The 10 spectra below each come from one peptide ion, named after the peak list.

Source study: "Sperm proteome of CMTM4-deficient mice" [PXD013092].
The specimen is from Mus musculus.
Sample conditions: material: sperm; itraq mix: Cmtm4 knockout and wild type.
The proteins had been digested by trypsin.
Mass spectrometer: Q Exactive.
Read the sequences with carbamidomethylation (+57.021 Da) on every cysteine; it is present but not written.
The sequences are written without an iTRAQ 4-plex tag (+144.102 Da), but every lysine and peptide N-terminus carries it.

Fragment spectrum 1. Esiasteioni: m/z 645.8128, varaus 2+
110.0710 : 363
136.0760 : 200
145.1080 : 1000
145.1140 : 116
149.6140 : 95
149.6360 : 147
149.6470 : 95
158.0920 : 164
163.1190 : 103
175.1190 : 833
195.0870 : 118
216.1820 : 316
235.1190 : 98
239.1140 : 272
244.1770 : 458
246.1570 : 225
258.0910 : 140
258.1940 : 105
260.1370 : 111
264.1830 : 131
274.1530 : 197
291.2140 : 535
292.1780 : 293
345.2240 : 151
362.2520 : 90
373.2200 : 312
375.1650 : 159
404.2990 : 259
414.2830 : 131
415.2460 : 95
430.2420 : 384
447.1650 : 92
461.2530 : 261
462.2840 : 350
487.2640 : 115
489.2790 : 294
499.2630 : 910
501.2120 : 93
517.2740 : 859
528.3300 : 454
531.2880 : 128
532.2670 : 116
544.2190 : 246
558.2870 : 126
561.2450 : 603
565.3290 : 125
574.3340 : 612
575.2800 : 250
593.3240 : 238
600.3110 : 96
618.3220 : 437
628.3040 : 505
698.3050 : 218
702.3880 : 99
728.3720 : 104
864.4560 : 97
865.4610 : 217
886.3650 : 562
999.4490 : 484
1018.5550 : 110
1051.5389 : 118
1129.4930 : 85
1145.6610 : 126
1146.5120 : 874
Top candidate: FLGMHPCER
Assignment confidence: 99%
Molecular formula: C53[13C]3H87N16[15N]O14S2 | Theoretical neutral mass: 1289.6131 Da | Matched intensity: 32% | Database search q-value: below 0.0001 | Protein: Coatomer subunit gamma-1 (Copg1, Q9QZE5) | Protein positions: 807-815 | Order not shown by the fragments: P6-E8
Matched peaks:
immonium H	110.0710
cleaved tag	145.1080
y1-NH3	158.0920
y1	175.1190
a1	264.1830
b1	292.1780
y3-NH3	447.1650
b3	462.2840
y4-NH3	544.2190
y4	561.2450
a4	565.3290
b4	593.3240
y5	698.3050
y7	886.3650
y8	999.4490

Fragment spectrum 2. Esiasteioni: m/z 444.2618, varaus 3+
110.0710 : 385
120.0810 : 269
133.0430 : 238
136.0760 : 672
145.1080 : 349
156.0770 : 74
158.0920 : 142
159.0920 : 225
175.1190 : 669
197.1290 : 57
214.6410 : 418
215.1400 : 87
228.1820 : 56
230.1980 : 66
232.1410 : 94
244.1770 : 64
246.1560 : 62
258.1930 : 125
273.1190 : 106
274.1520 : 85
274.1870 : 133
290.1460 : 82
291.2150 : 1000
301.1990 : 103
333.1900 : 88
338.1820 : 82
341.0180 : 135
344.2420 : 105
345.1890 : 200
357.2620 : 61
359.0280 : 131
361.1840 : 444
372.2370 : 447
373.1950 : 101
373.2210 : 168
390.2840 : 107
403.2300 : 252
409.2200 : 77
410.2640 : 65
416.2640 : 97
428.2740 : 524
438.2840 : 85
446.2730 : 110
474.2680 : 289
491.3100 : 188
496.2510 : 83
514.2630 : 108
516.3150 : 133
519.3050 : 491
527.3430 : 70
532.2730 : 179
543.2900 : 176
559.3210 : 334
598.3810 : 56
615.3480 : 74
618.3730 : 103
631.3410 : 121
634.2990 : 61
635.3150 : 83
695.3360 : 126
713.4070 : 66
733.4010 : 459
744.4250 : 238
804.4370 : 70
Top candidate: VGAFVDAVHK
Assignment confidence: 99%
Molecular formula: C56[13C]6H99N15[15N]2O15 | Theoretical neutral mass: 1329.7649 Da | Matched intensity: 44% | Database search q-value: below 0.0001 | Protein: Uroporphyrinogen decarboxylase (Urod, P70697) | Protein positions: 350-359 | Order not shown by the fragments: none
Matched peaks:
immonium H	110.0710
immonium F	120.0810
cleaved tag	145.1080
y2²⁺	214.6410
y2²⁺ 13C	215.1400
b1	244.1770
y1-NH3	274.1870
y1	291.2150
b2	301.1990
a3	344.2420
b3	372.2370
y2-H2O	410.2640
y2	428.2740
a4	491.3100
b4	519.3050
y3	527.3430
y4	598.3810
b5	618.3730
y5	713.4070
b6	733.4010
b7	804.4370

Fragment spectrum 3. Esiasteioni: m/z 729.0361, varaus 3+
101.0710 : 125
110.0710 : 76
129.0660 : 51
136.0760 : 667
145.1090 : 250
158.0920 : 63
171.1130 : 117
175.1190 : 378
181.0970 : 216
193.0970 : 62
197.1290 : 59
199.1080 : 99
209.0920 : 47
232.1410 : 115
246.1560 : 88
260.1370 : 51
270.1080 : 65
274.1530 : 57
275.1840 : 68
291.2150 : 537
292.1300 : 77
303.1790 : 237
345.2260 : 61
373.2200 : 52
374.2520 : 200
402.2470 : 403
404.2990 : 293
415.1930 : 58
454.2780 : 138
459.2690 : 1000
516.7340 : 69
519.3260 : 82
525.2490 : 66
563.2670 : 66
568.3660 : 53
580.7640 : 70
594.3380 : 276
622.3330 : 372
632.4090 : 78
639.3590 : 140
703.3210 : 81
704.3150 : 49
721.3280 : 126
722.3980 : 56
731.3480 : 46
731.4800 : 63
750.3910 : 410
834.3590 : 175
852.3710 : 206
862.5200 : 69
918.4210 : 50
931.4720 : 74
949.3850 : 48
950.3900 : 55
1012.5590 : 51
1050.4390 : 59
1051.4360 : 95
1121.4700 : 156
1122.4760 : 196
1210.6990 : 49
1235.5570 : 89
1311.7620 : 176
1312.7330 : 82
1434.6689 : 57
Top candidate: HNSGTYNNQYMVLDLK
Assignment confidence: 99%
Molecular formula: C90[13C]6H149N25[15N]2O29S | Theoretical neutral mass: 2184.0877 Da | Matched intensity: 26% | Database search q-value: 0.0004 | Protein: Phospholipase B-like 1 (Plbd1, Q8VCI0) | Protein positions: 347-362 | Order not shown by the fragments: H1-N7
Matched peaks:
immonium Q	101.0710
immonium H	110.0710
immonium Y	136.0760
cleaved tag	145.1090
y1	291.2150
y2	404.2990
b8²⁺	516.7340
y3	519.3260
b9²⁺	580.7640
y4	632.4090
y5	731.4800
y6	862.5200
b7	918.4210

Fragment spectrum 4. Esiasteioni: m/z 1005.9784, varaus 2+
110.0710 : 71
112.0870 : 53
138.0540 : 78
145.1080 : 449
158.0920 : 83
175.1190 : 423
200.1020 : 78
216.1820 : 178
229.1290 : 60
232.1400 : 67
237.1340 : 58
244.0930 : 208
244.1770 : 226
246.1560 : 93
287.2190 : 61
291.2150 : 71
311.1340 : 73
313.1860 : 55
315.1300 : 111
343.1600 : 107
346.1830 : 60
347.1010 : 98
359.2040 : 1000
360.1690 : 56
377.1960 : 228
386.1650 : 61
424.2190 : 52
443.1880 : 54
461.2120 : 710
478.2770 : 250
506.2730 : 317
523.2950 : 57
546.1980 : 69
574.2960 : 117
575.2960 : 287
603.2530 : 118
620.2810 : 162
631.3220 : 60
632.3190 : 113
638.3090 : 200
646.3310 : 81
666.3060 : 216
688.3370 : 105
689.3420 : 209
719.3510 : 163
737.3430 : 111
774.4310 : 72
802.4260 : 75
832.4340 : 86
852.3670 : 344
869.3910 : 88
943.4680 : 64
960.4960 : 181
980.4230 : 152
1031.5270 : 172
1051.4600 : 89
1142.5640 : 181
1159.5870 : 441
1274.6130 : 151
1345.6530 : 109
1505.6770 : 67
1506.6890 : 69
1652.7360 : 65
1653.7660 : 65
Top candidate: VDFCADQAQIVNEMAR
Assignment confidence: 99%
Molecular formula: C81[13C]3H135N24[15N]O28S2 | Theoretical neutral mass: 2009.9421 Da | Matched intensity: 73% | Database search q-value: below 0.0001 | Protein: Cilia and flagella-associated protein 47 (Cfap47, A0A0G2JEB6) | Protein positions: 186-201 | Order not shown by the fragments: N12-E13
Matched peaks:
immonium R-NH3	112.0870
cleaved tag	145.1080
y1-NH3	158.0920
y1	175.1190
internal-QA	200.1020
a1	216.1820
y2-NH3	229.1290
internal-DQ	244.0930
b1	244.1770
y2	246.1560
internal-AQI	313.1860
internal-ADQ	315.1300
internal-VNE	343.1600
internal-CAD	347.1010
b2	359.2040
y3-NH3	360.1690
y3	377.1960
internal-ADQA	386.1650
internal-DQAQ	443.1880
a3	478.2770
b3	506.2730
y5-NH3	603.2530
y5	620.2810
a4	638.3090
b4	666.3060
y6	719.3510
b5	737.3430
y7	832.4340
b6	852.3670
y8-NH3	943.4680
y8	960.4960
b7	980.4230
y9	1031.5270
b8	1051.4600
y10-NH3	1142.5640
y10	1159.5870
y11	1274.6130
y12	1345.6530
y13	1505.6770
y13 13C	1506.6890
y14	1652.7360

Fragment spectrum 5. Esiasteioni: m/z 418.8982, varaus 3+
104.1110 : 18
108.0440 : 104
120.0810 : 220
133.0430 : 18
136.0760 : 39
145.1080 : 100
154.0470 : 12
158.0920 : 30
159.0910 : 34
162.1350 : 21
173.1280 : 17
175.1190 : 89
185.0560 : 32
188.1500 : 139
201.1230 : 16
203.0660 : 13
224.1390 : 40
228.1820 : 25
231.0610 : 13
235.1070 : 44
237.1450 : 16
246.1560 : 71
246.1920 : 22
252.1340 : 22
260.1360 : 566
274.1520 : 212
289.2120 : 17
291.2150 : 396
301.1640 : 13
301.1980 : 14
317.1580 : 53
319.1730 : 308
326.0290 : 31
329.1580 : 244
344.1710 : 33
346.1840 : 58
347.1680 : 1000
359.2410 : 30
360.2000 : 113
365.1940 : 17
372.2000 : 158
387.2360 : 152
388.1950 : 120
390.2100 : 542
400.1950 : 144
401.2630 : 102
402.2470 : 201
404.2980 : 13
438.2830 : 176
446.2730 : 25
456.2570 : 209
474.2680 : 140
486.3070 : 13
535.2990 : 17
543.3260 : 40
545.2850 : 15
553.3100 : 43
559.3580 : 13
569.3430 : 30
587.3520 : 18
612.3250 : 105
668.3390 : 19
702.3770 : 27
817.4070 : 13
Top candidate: ELSLDDFK
Assignment confidence: 99%
Molecular formula: C51[13C]6H91N11[15N]2O18 | Theoretical neutral mass: 1253.6747 Da | Matched intensity: 29% | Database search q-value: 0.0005 | Order not shown by the fragments: none
Matched peaks:
immonium F	120.0810
cleaved tag	145.1080
a1	246.1560
b1	274.1520
y1	291.2150
a2	359.2410
b2	387.2360
y2	438.2830
a3	446.2730
b3-H2O	456.2570
b3	474.2680
y3-H2O	535.2990
y3	553.3100
a4	559.3580
b4-H2O	569.3430
b4	587.3520
y4	668.3390
b5	702.3770
b6	817.4070

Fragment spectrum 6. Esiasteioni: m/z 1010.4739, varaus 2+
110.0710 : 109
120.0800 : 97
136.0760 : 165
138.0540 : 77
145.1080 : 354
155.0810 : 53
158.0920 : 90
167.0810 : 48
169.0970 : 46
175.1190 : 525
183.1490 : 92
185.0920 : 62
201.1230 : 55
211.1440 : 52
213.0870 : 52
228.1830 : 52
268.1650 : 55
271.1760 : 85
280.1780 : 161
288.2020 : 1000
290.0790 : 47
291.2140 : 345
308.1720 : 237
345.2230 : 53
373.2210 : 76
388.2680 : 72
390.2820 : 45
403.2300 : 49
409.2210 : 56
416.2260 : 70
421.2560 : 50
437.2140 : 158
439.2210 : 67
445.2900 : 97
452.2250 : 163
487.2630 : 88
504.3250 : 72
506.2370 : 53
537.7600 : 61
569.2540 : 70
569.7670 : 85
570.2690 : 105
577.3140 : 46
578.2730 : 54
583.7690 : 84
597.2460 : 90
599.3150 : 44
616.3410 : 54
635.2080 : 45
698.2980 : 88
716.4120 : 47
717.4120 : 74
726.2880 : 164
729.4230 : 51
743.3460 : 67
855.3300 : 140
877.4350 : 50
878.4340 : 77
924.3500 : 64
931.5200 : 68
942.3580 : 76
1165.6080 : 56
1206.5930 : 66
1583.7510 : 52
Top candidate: YECEESFTTLNVDIR
Assignment confidence: 99%
Molecular formula: C84[13C]3H134N21[15N]O31S | Theoretical neutral mass: 2018.9377 Da | Matched intensity: 57% | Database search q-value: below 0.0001 | Order not shown by the fragments: N11-V12
Matched peaks:
immonium F	120.0800
immonium Y	136.0760
cleaved tag	145.1080
y1-NH3	158.0920
y1	175.1190
y2-NH3	271.1760
a1	280.1780
y2	288.2020
internal-EC	290.0790
b1	308.1720
y3	403.2300
a2	409.2210
b2	437.2140
a3	569.2540
b3	597.2460
y5-NH3	599.3150
y5	616.3410
a4	698.2980
b4	726.2880
y6	729.4230
b5	855.3300
b6-H2O	924.3500
y8	931.5200
b6	942.3580

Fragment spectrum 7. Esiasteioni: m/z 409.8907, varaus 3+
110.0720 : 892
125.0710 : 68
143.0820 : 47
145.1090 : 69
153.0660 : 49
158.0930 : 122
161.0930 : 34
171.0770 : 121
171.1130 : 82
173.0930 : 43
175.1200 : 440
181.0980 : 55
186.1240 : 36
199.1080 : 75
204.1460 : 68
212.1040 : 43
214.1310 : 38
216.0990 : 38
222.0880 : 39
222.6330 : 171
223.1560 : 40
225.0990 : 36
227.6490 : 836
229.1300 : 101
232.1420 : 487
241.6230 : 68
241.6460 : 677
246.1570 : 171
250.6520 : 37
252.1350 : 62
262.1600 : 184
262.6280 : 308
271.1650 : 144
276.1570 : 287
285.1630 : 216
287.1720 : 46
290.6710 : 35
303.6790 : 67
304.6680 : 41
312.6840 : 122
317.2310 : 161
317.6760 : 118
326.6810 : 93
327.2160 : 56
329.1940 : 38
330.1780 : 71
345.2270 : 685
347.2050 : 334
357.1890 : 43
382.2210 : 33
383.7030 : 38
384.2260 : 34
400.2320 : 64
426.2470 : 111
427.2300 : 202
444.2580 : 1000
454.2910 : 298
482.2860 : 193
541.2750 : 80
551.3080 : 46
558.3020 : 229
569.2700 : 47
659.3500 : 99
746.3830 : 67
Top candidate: SLHSTNPTAR
Assignment confidence: 99%
Molecular formula: C48[13C]3H86N17[15N]O17 | Theoretical neutral mass: 1226.6489 Da | Matched intensity: 74% | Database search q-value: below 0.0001 | Order not shown by the fragments: none
Matched peaks:
immonium H	110.0720
cleaved tag	145.1090
y1-NH3	158.0930
internal-PT-CO	171.1130
internal-TA	173.0930
y1	175.1200
internal-PT-H2O	181.0980
internal-PT	199.1080
a1	204.1460
internal-NP	212.1040
internal-TN	216.0990
y4²⁺	222.6330
internal-HS	225.0990
y2-NH3	229.1300
b1	232.1420
b3²⁺	241.6460
y2	246.1570
b4-H2O²⁺	276.1570
b4²⁺	285.1630
a2	317.2310
b5-H2O²⁺	326.6810
b2-H2O	327.2160
y3-H2O	329.1940
y6²⁺	330.1780
b2	345.2270
y3	347.2050
b6-H2O²⁺	383.7030
y4-H2O	426.2470
y4-NH3	427.2300
y4	444.2580
a3	454.2910
b3	482.2860
y5-NH3	541.2750
b4-H2O	551.3080
y5	558.3020
y6	659.3500
y7	746.3830

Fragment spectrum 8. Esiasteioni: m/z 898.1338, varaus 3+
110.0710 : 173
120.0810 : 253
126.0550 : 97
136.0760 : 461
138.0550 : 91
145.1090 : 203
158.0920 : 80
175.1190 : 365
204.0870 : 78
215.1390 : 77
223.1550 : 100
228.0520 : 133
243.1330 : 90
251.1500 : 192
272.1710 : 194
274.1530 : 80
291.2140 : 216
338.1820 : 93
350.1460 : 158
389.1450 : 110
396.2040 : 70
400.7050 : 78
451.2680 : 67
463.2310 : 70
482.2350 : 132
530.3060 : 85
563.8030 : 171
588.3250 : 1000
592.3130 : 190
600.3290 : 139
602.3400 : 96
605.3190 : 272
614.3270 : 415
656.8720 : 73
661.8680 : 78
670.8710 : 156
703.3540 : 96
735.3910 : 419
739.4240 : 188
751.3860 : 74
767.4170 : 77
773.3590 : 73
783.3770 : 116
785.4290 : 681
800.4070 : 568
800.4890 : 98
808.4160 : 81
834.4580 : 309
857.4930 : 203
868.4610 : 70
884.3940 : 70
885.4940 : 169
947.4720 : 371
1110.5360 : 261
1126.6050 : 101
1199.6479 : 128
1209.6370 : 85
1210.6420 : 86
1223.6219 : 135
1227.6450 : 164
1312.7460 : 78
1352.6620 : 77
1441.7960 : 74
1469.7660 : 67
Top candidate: EATRPSVPSGTLELYFPDHLYR
Assignment confidence: 99%
Molecular formula: C120[13C]3H186N31[15N]O36 | Theoretical neutral mass: 2691.3779 Da | Matched intensity: 70% | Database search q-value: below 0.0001 | Protein: Tektin bundle-interacting protein 1 (Tektip1, A6H6Q4) | Protein positions: 7-28 | Order not shown by the fragments: A2-R4, P5-V7, P8-G10
Matched peaks:
immonium H	110.0710
immonium F	120.0810
immonium Y	136.0760
cleaved tag	145.1090
y1-NH3	158.0920
y1	175.1190
internal-TL	215.1390
internal-HL-CO	223.1550
internal-LE	243.1330
internal-HL	251.1500
b1	274.1530
y2	338.1820
internal-PDH	350.1460
y6²⁺	400.7050
y3	451.2680
internal-PDHL	463.2310
b10²⁺	563.8030
y4	588.3250
b4	602.3400
b11-H2O²⁺	605.3190
b11²⁺	614.3270
b12-H2O²⁺	661.8680
b12²⁺	670.8710
y5	703.3540
b13²⁺	735.3910
y6-NH3	783.3770
y6	800.4070
a7	857.4930
b7-NH3	868.4610
b7	885.4940
y7	947.4720
y8	1110.5360
b10	1126.6050
a11	1199.6479
b11-H2O	1209.6370
b11-H2O 13C	1210.6420
y9	1223.6219
b11	1227.6450
y10	1352.6620
b13	1469.7660

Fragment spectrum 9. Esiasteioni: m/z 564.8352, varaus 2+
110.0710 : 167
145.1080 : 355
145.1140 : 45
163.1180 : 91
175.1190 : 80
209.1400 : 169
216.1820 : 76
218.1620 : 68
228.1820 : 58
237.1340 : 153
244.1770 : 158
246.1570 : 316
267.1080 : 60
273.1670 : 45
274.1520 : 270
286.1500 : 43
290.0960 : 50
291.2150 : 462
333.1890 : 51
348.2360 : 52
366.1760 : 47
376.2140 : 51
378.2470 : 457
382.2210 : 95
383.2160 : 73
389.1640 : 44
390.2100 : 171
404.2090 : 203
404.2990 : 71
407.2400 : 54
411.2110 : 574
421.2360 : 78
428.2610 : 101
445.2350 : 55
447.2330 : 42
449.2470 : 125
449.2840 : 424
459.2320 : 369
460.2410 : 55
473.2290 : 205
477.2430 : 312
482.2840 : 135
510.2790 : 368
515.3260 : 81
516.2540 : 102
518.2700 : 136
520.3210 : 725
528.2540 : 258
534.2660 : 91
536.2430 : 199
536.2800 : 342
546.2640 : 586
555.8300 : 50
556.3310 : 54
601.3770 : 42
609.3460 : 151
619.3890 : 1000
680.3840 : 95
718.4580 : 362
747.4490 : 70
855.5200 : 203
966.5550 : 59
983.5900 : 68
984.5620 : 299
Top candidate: EHVVAASK
Assignment confidence: 99%
Molecular formula: C44[13C]6H85N13[15N]2O14 | Theoretical neutral mass: 1127.6542 Da | Matched intensity: 57% | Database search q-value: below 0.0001 | Protein: Eukaryotic translation initiation factor 3 subunit C (Eif3c, Q8R1B4) | Protein positions: 733-740 | Order not shown by the fragments: none
Matched peaks:
immonium H	110.0710
cleaved tag	145.1080
internal-HV-CO	209.1400
internal-HV	237.1340
a1	246.1570
b1	274.1520
y1	291.2150
b6²⁺	376.2140
y2	378.2470
a2	383.2160
internal-HVVA	407.2400
b2	411.2110
y7²⁺	428.2610
y3	449.2840
a3	482.2840
b3	510.2790
y4	520.3210
precursor-H2O²⁺	555.8300
precursor-H2O²⁺ 13C	556.3310
y5-H2O	601.3770
b4	609.3460
y5	619.3890
b5	680.3840
y6	718.4580
y7	855.5200

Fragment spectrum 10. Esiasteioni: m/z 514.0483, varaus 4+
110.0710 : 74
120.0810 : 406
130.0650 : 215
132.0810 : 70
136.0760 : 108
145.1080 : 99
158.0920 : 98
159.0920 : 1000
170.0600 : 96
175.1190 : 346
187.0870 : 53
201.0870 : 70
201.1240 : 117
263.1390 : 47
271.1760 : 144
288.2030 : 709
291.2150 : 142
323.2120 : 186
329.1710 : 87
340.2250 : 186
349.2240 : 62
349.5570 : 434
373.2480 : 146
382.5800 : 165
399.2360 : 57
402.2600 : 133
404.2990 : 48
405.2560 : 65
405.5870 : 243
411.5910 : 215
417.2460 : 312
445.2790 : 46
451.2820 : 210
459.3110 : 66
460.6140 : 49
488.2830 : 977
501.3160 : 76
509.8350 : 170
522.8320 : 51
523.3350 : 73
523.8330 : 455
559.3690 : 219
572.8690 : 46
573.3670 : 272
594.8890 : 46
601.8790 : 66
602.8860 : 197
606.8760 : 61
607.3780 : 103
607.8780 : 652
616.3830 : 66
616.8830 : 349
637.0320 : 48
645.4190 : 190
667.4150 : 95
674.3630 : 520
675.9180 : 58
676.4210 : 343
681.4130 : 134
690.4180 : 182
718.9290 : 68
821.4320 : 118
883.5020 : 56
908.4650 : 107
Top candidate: LKDKEVSFWAELR
Assignment confidence: 99%
Molecular formula: C87[13C]9H153N22[15N]3O24 | Theoretical neutral mass: 2052.1733 Da | Matched intensity: 69% | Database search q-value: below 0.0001 | Protein: Carboxylesterase 1D (Ces1d, Q8VCT4) | Protein positions: 537-549 | Order not shown by the fragments: L1-D3
Matched peaks:
immonium F	120.0810
cleaved tag	145.1080
y1-NH3	158.0920
immonium W	159.0920
y1	175.1190
internal-AE	201.0870
y2-NH3	271.1760
y2	288.2030
b3²⁺	323.2120
y5-NH3²⁺	329.1710
b5³⁺	349.5570
b6³⁺	382.5800
y3-H2O	399.2360
b7³⁺	411.5910
y3	417.2460
b4²⁺	459.3110
b8³⁺	460.6140
y4	488.2830
internal-KEV	501.3160
b5²⁺	523.8330
b6²⁺	573.3670
b7-H2O²⁺	607.8780
b7²⁺	616.8830
b3	645.4190
y5	674.3630
b8-H2O²⁺	681.4130
b8²⁺	690.4180
y6	821.4320
b11²⁺	883.5020
y7	908.4650